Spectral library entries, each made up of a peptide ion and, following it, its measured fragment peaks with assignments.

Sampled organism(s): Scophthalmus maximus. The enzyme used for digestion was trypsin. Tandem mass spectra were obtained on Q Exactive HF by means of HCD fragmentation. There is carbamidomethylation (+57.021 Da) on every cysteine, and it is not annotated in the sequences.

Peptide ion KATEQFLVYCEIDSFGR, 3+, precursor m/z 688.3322
110.07 / 32%
120.08 / 93% "Imm-F"
129.10 / 61%
136.08 / 100% "Imm-Y"
147.11 / 35%
159.09 / 25%
175.12 / 37% "y1"
214.84 / 21%
225.97 / 40%
233.16 / 32%
446.48 / 19%
581.27 / 24% "y5"
617.93 / 23%
644.41 / 29%
670.84 / 21%
682.36 / 29%
694.36 / 32% "y6"
705.36 / 36% "b6"
794.05 / 24%
818.44 / 47% "b7"
823.40 / 46% "y7"
843.49 / 26%
901.41 / 25%
917.49 / 38% "b8"
983.43 / 36% "y8"
1146.49 / 28% "y9"
Assignment confidence: high, 99%